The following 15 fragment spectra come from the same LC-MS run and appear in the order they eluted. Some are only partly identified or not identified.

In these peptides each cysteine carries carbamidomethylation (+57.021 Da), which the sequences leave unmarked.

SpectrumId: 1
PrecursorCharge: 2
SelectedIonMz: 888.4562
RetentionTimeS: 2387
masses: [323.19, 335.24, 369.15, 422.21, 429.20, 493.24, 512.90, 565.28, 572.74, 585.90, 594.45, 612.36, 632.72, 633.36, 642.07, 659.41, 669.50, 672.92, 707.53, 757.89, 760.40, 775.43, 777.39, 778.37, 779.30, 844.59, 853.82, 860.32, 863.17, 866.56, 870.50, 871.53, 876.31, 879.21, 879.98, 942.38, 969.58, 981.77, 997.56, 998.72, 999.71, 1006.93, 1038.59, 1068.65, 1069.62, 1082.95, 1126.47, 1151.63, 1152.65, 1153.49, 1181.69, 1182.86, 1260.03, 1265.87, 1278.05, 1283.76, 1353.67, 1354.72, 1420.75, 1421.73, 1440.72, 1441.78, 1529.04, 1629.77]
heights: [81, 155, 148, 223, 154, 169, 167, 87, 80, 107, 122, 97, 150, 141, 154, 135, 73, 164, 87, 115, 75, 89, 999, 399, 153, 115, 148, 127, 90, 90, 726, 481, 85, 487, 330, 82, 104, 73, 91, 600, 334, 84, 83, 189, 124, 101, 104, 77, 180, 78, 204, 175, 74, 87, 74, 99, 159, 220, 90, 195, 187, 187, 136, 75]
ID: RTVASFDGYALTASSTK as its M+1 isotope, 0.90
Precursor neutral mass: 1774.898 Da (M+1 peak)
Peak labels:
* 335.24 = y3
* 422.21 = y4
* 493.24 = y5
* 594.45 = y6
* 642.07 = b12++
* 707.53 = y7
* 777.39 = b7
* 879.21 = p-H2O++
* 997.56 = b9
* 998.72 = y10
* 999.71 = y10 13C
* 1068.65 = b10
* 1069.62 = b10 13C
* 1181.69 = b11
* 1182.86 = b11 13C
* 1353.67 = b13
* 1440.72 = b14
* 1441.78 = b14 13C

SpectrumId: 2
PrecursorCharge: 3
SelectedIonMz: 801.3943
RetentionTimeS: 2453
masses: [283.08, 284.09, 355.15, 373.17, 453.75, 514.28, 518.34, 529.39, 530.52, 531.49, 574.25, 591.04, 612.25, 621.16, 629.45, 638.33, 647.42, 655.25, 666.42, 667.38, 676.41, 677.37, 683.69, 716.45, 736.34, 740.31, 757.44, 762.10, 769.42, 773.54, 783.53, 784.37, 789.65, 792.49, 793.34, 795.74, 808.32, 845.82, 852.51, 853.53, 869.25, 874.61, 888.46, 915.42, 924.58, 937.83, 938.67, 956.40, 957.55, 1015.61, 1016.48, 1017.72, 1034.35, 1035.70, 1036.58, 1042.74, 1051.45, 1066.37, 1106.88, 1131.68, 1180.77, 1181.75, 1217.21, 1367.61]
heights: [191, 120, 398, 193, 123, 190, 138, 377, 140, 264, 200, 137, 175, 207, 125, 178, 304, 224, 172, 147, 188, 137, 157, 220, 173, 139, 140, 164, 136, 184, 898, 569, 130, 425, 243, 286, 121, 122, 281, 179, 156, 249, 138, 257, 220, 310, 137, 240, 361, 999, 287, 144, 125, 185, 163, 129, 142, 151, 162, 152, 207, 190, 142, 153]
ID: ATEAPGKGWHWGAEAWHGSLPR as its M+1 isotope, 0.80
Precursor neutral mass: 2401.161 Da (M+1 peak)
Peak labels:
* 355.15 = b4-H2O
* 373.17 = b4
* 518.34 = b10++
* 529.39 = y5
* 530.52 = y5 13C
* 591.04 = y11++
* 655.25 = b7
* 666.42 = y6
* 740.31 = b14++
* 845.82 = y14++
* 852.51 = y7
* 853.53 = y7 13C
* 937.83 = y16++
* 1180.77 = y11
* 1181.75 = y11 13C

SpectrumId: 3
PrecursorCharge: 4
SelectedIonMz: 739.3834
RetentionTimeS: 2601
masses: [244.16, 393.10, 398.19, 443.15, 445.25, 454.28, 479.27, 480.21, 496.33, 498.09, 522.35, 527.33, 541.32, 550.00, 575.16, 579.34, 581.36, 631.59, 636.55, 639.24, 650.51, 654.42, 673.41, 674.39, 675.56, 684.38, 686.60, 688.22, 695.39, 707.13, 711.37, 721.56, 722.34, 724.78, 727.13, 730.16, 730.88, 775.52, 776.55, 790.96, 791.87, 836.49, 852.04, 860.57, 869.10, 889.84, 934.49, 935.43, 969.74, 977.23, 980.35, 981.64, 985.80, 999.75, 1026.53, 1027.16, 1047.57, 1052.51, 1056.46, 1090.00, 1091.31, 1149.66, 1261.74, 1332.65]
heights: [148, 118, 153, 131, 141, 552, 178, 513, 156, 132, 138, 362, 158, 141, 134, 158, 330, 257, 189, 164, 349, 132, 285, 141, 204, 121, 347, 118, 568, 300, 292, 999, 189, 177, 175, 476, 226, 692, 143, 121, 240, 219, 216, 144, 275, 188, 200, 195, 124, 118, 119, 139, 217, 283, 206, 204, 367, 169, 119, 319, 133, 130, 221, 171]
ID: RGVEVPHPLISAN[Deamidated]AHIITPYHQTMDR as its M+1 isotope, 0.90
Protein: Adenylosuccinate synthetase (purA, U1FC49) | Residues: 89-114 | Species: Cutibacterium granulosum | Precursor neutral mass: 2953.504 Da (M+1 peak)
Peak labels:
* 522.35 = y4
* 527.33 = b15+++
* 550.00 = b10++
* 631.59 = y10++
* 650.51 = y5
* 686.60 = b13++
* 775.52 = b7
* 776.55 = b7 13C
* 791.87 = y13++
* 1047.57 = y8
* 1090.00 = y19++
* 1261.74 = y10

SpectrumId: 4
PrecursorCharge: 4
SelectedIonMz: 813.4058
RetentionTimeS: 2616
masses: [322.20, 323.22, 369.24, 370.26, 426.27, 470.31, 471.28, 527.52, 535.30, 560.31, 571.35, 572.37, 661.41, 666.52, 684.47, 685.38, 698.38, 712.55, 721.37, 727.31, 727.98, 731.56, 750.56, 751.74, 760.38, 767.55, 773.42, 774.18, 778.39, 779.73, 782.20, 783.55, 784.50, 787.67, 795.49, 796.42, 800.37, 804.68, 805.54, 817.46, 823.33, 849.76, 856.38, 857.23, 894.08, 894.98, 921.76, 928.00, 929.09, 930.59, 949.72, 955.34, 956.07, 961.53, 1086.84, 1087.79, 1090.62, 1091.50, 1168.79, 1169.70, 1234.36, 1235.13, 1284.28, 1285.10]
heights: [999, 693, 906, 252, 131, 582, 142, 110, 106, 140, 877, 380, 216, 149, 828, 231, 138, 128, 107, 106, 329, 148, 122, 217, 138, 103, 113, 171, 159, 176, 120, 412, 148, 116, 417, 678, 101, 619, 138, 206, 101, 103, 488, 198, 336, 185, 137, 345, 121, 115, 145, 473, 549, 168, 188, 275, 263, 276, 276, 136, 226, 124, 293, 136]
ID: VEHAEGHVIVTCEGGDRFEGSSLVLTTPPR as its M+1 isotope, 0.90
Protein: Amine oxidase (H641_05123, U1FBD3) | Residues: 236-265 | Species: Cutibacterium granulosum | Precursor neutral mass: 3249.594 Da (M+1 peak)
Peak labels:
* 369.24 = y3
* 370.26 = y3 13C
* 470.31 = y4
* 471.28 = y4 13C
* 571.35 = y5
* 572.37 = y5 13C
* 684.47 = y6
* 685.38 = y6 13C
* 731.56 = b13++
* 760.38 = b7
* 783.55 = y7
* 784.50 = y7 13C
* 856.38 = b24+++
* 894.08 = b25+++
* 1168.79 = b22-H2O++
* 1234.36 = b23++

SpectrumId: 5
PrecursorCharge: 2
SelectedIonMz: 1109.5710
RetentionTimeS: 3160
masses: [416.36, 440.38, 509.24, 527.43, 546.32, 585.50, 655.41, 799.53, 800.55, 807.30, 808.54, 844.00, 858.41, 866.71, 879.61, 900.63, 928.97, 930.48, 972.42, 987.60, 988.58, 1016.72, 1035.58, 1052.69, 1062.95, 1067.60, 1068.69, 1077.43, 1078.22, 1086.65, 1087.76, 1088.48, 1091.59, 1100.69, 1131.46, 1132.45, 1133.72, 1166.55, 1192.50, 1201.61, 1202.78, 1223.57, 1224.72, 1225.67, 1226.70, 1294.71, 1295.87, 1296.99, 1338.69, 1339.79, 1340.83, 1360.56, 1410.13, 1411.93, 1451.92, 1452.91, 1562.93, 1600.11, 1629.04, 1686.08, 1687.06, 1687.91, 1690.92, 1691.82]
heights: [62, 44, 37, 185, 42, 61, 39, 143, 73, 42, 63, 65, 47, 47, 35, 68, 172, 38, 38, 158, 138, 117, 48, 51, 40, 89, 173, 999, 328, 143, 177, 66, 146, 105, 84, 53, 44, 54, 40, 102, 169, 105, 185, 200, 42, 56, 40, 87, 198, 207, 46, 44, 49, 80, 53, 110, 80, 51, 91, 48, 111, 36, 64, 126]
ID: M[Oxidation]VDAVSFLHDVSTGSKPVVGR as its M+1 isotope, 0.99
Precursor neutral mass: 2217.127 Da (M+1 peak)
Peak labels:
* 509.24 = y5-H2O
* 527.43 = y5
* 655.41 = y6
* 799.53 = y8
* 800.55 = y8 13C
* 879.61 = b8
* 900.63 = y9
* 928.97 = y18++
* 987.60 = y10
* 1016.72 = b9
* 1035.58 = y20++
* 1068.69 = y11-H2O
* 1086.65 = y11
* 1131.46 = b10
* 1132.45 = b10 13C
* 1201.61 = y12
* 1338.69 = y13
* 1339.79 = y13 13C
* 1451.92 = y14
* 1562.93 = b15
* 1686.08 = y16
* 1690.92 = b16

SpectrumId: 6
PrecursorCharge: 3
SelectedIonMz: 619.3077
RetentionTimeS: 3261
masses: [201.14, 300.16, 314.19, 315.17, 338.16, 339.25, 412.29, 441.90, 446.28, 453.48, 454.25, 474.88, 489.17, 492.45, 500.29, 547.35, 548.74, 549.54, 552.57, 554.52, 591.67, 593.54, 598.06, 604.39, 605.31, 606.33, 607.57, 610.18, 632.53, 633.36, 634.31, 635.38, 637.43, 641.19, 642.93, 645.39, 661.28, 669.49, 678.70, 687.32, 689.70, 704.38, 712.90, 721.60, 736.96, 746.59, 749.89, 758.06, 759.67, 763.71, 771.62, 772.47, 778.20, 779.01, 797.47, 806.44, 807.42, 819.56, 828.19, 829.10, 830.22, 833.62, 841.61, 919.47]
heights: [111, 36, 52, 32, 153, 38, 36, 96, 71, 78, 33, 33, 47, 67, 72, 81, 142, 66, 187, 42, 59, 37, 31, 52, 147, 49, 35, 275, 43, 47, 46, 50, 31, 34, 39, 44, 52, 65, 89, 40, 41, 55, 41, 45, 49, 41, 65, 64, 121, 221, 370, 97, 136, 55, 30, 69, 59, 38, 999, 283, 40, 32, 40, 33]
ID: TVIGEFTTTFPHADYR as its M+1 isotope, 0.99
Precursor neutral mass: 1854.901 Da (M+1 peak)
Peak labels:
* 201.14 = b2
* 314.19 = b3
* 338.16 = y2
* 500.29 = b5
* 552.57 = y14+++
* 661.28 = y5
* 678.70 = y11++
* 759.67 = b14++
* 771.62 = y13++
* 828.19 = y14++

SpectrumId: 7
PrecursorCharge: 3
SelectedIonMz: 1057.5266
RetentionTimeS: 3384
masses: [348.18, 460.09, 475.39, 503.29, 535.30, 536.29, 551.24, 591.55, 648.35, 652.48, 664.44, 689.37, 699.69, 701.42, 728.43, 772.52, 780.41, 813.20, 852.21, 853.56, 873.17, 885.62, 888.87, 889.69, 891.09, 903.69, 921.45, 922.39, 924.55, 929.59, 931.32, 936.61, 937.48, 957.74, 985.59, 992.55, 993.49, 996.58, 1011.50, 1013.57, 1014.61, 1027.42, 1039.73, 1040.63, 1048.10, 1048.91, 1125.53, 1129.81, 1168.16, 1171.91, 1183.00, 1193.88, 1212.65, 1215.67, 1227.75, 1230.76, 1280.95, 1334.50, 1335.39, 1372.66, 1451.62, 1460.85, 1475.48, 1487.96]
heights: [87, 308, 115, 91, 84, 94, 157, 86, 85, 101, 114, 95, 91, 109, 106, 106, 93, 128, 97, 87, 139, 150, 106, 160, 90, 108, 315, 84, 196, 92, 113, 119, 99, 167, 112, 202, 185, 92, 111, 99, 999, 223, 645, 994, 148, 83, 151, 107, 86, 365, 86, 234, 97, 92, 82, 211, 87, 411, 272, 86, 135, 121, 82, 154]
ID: HIDHPGEVVEVGQPVTVEVLDVDMDRER as its M+1 isotope, 0.35
Precursor neutral mass: 3169.558 Da (M+1 peak)
Peak labels:
* 348.18 = b3-H2O
* 460.09 = y3
* 503.29 = b4
* 699.69 = b13++
* 885.62 = b8
* 1011.50 = b19++
* 1125.53 = b21++
* 1212.65 = b11
* 1334.50 = y24++

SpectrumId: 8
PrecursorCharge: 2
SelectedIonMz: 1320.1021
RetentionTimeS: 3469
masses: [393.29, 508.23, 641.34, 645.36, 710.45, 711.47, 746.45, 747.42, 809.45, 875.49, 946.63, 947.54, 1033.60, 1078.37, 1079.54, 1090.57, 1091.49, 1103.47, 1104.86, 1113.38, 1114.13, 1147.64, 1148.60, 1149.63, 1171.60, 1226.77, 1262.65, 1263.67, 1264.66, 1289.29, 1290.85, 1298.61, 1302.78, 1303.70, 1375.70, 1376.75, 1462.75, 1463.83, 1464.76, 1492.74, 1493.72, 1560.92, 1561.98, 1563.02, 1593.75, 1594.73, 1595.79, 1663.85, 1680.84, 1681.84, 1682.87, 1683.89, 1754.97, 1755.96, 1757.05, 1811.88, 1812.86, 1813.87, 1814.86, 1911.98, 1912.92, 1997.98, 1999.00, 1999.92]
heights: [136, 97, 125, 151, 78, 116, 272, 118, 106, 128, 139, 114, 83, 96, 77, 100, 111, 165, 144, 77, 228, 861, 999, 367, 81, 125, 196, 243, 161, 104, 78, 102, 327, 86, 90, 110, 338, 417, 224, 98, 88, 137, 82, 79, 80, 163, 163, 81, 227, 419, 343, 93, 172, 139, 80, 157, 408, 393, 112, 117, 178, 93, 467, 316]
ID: AVQDAGVSVMSMSLDGGSAETHDAFR as its M+1 isotope, 0.99
Precursor neutral mass: 2638.190 Da (M+1 peak)
Peak labels:
* 393.29 = y3
* 508.23 = y4
* 641.34 = b7
* 645.36 = y5
* 710.45 = b8-H2O
* 711.47 = b8-NH3
* 746.45 = y6
* 747.42 = y6 13C
* 809.45 = b9-H2O
* 875.49 = y7
* 946.63 = y8
* 1033.60 = y9
* 1090.57 = y10
* 1113.38 = y22++
* 1147.64 = y11
* 1148.60 = a12
* 1262.65 = y12
* 1263.67 = b13
* 1264.66 = b13 13C
* 1375.70 = y13
* 1376.75 = b14
* 1462.75 = y14
* 1463.83 = a15
* 1593.75 = y15
* 1663.85 = y16-NH3
* 1680.84 = y16
* 1811.88 = y17
* 1997.98 = y19

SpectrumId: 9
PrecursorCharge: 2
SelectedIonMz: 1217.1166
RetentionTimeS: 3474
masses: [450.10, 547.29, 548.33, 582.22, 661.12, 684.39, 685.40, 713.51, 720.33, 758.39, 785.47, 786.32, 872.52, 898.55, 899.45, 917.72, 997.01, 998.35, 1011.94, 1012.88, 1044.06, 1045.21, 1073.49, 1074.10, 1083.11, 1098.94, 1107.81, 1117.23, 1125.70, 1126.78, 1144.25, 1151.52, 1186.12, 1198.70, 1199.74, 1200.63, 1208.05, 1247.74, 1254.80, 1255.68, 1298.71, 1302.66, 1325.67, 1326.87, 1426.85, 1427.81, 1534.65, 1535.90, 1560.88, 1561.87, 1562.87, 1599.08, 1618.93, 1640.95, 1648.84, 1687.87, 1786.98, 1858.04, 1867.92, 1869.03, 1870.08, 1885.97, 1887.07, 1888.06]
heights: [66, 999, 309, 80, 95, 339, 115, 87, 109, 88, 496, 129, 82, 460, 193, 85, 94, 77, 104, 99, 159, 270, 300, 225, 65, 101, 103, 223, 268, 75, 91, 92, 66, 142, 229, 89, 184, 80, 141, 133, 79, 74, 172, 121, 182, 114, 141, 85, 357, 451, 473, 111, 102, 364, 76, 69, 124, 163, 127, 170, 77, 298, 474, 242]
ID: VTSPGGFFGGVTAENIITHPSTSR as its M+1 isotope, 0.85; or VTSPGGFFGGVTAEN[Deamidated]IITHPSTSR, 0.10
Precursor neutral mass: 2432.219 Da (M+1 peak)
Peak labels (top candidate):
* 450.10 = y4
* 547.29 = y5
* 548.33 = y5 13C
* 684.39 = y6
* 685.40 = y6 13C
* 785.47 = y7
* 786.32 = y7 13C
* 898.55 = y8
* 899.45 = y8 13C
* 1073.49 = y21++
* 1125.70 = y10
* 1126.78 = y10 13C
* 1254.80 = y11
* 1255.68 = y11 13C
* 1325.67 = y12
* 1426.85 = y13
* 1427.81 = y13 13C
* 1786.98 = y17
* 1858.04 = a19
* 1867.92 = b19-H2O
* 1869.03 = b19-NH3
* 1870.08 = b19-NH3 13C
* 1885.97 = b19

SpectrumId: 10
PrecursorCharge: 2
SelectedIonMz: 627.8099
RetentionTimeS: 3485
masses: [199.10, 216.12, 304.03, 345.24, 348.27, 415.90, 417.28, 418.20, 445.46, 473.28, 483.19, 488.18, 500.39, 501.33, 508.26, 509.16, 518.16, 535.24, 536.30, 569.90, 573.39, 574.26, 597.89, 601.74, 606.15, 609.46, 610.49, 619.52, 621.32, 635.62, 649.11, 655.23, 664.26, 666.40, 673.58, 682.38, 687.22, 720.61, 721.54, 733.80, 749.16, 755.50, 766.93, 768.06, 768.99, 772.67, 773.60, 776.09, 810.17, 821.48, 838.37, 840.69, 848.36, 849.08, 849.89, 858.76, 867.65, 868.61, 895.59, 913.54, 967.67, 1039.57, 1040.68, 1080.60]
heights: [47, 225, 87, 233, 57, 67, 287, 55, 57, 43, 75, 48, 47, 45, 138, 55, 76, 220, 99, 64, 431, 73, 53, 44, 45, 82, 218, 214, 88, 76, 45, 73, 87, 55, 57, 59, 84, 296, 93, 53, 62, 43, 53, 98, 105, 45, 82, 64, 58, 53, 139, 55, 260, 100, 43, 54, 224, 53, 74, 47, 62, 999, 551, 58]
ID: SQN[Deamidated]GFFGVIER, 0.98
Precursor neutral mass: 1253.605 Da
Peak labels:
* 199.10 = b2-NH3
* 216.12 = b2
* 417.28 = y3
* 418.20 = y3 13C
* 518.16 = b5-NH3
* 535.24 = b5
* 536.30 = b5 13C
* 573.39 = y5
* 574.26 = y5 13C
* 664.26 = b6-H2O
* 682.38 = b6
* 720.61 = y6
* 721.54 = y6 13C
* 821.48 = b8-NH3
* 838.37 = b8
* 867.65 = y7
* 868.61 = y7 13C
* 1039.57 = y9
* 1040.68 = y9 13C
* 1080.60 = b10

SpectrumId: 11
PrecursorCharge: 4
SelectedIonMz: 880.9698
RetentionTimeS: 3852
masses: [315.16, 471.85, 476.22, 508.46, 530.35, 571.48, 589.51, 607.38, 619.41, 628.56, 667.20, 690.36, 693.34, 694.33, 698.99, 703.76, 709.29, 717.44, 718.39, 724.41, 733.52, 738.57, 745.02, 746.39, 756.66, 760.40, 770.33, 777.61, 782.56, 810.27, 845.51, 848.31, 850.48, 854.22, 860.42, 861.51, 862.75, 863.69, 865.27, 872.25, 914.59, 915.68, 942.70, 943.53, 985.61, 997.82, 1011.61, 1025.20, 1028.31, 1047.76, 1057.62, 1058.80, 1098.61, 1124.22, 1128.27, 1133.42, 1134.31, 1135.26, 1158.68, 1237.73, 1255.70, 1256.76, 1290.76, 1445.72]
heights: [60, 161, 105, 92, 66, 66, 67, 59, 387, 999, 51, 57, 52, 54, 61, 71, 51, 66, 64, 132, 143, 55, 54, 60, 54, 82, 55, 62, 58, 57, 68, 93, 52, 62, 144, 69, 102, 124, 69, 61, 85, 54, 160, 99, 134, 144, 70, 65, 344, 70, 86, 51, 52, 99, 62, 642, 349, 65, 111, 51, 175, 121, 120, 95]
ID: TINRLETIDSGTILFHNEPLPTDPQQLSTLR as its M+1 isotope, 0.70; or TINRLETIDSGTILFHN[Deamidated]EPLPTDPQQLSTLR, 0.20
Precursor neutral mass: 3519.850 Da (M+1 peak)
Peak labels (top candidate):
* 476.22 = y4
* 571.48 = y5-H2O
* 589.51 = y5
* 628.56 = y11++
* 717.44 = y6
* 733.52 = y13++
* 845.51 = y7
* 860.42 = b23+++ or y23+++
* 914.59 = y16-H2O++
* 942.70 = y8
* 943.53 = y8 13C
* 1028.31 = b18++
* 1057.62 = y9
* 1058.80 = y9 13C
* 1124.22 = b20-H2O++
* 1133.42 = b20++
* 1158.68 = y10
* 1237.73 = y11-H2O
* 1255.70 = y11
* 1256.76 = y11 13C

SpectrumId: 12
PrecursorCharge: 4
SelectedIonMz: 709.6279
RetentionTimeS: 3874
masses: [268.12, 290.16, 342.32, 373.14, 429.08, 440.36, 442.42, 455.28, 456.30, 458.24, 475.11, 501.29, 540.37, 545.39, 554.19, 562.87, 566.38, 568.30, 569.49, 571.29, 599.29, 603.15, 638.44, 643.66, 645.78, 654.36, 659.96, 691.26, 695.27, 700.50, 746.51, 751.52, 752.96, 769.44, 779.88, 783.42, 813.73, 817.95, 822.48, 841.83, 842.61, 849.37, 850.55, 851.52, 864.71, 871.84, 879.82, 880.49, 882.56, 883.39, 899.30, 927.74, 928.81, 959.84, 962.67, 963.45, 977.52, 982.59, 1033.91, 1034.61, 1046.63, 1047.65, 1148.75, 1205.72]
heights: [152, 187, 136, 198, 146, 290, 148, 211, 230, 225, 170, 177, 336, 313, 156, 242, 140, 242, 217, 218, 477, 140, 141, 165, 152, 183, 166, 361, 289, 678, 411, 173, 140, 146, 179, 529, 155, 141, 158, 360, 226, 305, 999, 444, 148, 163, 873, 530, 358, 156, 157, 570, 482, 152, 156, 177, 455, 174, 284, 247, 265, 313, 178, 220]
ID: VVLSEAGILVGPYVVVRPHEWEDDR as its M+1 isotope, 0.90; or QLLGKLNDMGEYVKSASSTLETPVVR, 0.05
Protein: D-alanine--D-alanine ligase (ddl, U1FEY4) | Residues: 146-170 | Species: Cutibacterium granulosum | Precursor neutral mass: 2834.482 Da (M+1 peak)
Peak labels (top candidate):
* 290.16 = y2
* 568.30 = b12++
* 599.29 = b6
* 638.44 = b7-H2O
* 746.51 = y19+++
* 751.52 = b8-H2O
* 769.44 = b8
* 849.37 = y6
* 850.55 = y13++
* 879.82 = y23+++
* 882.56 = b9
* 883.39 = b9 13C
* 899.30 = y14++
* 927.74 = y15++
* 1033.91 = y17++

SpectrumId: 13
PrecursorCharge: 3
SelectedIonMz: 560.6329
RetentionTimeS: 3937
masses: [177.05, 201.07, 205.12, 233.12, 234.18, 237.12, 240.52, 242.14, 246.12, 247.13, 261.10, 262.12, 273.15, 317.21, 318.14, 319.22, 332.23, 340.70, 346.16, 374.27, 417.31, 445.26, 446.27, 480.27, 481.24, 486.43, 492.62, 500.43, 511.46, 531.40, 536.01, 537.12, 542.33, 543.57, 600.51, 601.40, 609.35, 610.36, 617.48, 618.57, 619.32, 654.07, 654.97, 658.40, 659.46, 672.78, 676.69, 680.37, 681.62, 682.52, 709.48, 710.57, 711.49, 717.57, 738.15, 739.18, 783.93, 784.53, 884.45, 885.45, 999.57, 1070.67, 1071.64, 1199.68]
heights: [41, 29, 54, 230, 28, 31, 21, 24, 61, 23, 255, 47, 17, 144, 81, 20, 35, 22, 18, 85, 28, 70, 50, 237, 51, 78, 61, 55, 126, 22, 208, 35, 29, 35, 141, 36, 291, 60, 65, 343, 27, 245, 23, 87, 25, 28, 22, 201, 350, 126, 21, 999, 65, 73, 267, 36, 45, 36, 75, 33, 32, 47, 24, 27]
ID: GFIQLVHGFAEYAAR as its M+1 isotope, 0.99
Protein: Hydrolase, alpha/beta fold family protein (H641_07702, U1EVI8) | Residues: 27-41 | Species: Cutibacterium granulosum | Precursor neutral mass: 1678.877 Da (M+1 peak)
Peak labels:
* 177.05 = a2
* 205.12 = b2
* 246.12 = y2
* 317.21 = y3
* 340.70 = y6++
* 374.27 = y10+++
* 480.27 = y4
* 481.24 = y4 13C
* 500.43 = b9++
* 511.46 = y9++
* 536.01 = b10++
* 542.33 = b5-NH3
* 600.51 = b11++
* 609.35 = y5
* 610.36 = y5 13C
* 617.48 = y11++
* 658.40 = b6
* 659.46 = b6 13C
* 680.37 = y6
* 681.62 = y12++
* 717.57 = b13++
* 738.15 = y13++
* 884.45 = y8
* 885.45 = y8 13C
* 999.57 = b9
* 1070.67 = b10
* 1071.64 = b10 13C
* 1199.68 = b11

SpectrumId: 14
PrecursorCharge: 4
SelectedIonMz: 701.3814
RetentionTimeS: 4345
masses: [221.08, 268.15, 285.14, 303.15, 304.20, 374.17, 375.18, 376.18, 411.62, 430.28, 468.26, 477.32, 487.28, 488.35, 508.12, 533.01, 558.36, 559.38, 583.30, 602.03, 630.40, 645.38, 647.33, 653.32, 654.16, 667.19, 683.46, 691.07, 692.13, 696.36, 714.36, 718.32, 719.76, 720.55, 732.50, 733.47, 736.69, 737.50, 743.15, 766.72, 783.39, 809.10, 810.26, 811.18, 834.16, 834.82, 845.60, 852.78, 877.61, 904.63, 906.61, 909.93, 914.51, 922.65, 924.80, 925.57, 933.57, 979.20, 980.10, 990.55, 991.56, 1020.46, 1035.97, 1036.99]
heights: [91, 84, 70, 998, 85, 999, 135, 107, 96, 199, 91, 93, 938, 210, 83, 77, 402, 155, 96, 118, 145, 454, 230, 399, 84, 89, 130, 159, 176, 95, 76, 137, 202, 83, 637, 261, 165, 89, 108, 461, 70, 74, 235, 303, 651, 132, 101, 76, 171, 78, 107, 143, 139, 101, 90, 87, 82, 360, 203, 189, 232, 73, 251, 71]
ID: VPLGEGAPGVLVDFAHTPQAISSALAGAR as its M+1 isotope, 0.90
Protein: UDP-N-acetylmuramoyl-L-alanyl-D-glutamate--2,6-diaminopimelate ligase (murE, U1EWU2) | Residues: 384-412 | Species: Cutibacterium granulosum | Precursor neutral mass: 2801.496 Da (M+1 peak)
Peak labels:
* 285.14 = y3-H2O
* 303.15 = y3
* 374.17 = y4
* 375.18 = y4 13C
* 468.26 = a5
* 487.28 = y5
* 488.35 = y5 13C
* 558.36 = y6
* 559.38 = y6 13C
* 645.38 = y7
* 714.36 = y8-H2O
* 732.50 = y8
* 733.47 = y8 13C
* 845.60 = y9
* 877.61 = b10
* 906.61 = y18++
* 979.20 = b20++
* 990.55 = b11

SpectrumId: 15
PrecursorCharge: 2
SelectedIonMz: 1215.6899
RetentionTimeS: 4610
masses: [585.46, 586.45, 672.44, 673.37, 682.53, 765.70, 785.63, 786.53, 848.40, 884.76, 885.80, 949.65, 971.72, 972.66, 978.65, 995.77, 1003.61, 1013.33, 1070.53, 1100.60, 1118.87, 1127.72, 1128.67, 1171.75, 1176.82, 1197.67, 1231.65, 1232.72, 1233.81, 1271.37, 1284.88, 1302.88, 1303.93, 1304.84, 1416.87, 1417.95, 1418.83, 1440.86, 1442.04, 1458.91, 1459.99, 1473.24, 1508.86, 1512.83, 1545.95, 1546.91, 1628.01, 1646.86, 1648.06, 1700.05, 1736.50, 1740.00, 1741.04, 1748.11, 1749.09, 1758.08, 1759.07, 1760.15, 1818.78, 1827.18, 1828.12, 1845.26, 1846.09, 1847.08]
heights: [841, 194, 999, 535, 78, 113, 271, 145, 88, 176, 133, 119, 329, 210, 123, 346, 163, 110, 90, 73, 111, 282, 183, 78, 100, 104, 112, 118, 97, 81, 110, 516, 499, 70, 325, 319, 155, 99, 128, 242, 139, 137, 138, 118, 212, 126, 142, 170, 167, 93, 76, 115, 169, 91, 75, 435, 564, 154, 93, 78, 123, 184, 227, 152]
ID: IVTLIAATTENPSFSVISPLLSR as its M+1 isotope, 0.99
Precursor neutral mass: 2429.365 Da (M+1 peak)
Peak labels:
* 585.46 = y5
* 586.45 = y5 13C
* 672.44 = y6
* 673.37 = y6 13C
* 682.53 = b7
* 765.70 = b8-H2O
* 785.63 = y7
* 786.53 = y7 13C
* 884.76 = y8 or b9
* 971.72 = y9
* 972.66 = y9 13C
* 995.77 = b10-H2O
* 1118.87 = y10
* 1127.72 = b11
* 1128.67 = b11 13C
* 1284.88 = y12-H2O
* 1302.88 = y12
* 1303.93 = y12 13C
* 1416.87 = y13
* 1417.95 = y13 13C
* 1440.86 = b14-H2O
* 1458.91 = b14
* 1459.99 = b14 13C
* 1545.95 = y14 or b15
* 1628.01 = b16-NH3
* 1646.86 = y15
* 1648.06 = y15 13C
* 1740.00 = b17-H2O
* 1741.04 = b17-NH3
* 1748.11 = y16
* 1749.09 = y16 13C
* 1758.08 = b17
* 1759.07 = b17 13C
* 1827.18 = b18-H2O
* 1828.12 = b18-NH3
* 1845.26 = b18
* 1846.09 = b18 13C

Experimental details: Material from Cutibacterium granulosum DSM 20700 was analysed. Protein digestion was performed with trypsin. Measured on Orbitrap Fusion Lumos (CID). Expect fragment mass errors of up to 0.5 m/z.